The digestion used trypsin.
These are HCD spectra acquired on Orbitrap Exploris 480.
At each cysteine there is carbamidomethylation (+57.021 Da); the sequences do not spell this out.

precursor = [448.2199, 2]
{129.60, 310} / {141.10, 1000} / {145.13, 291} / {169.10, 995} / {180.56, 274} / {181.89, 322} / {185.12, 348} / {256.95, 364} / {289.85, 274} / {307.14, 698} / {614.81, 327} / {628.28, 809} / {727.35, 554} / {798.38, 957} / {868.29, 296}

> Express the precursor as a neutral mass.
894.425 Da. Working: subtract the proton mass 1.00728 from the m/z, then multiply by 2.

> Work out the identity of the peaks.
307.14 -> y2 | 628.28 -> y5 | 727.35 -> y6 | 798.38 -> y7 | 169.10 -> b2 | 141.10 -> a2

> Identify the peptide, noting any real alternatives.
PAVSFSCK (0.99)

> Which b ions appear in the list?
b2.

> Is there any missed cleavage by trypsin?
None present.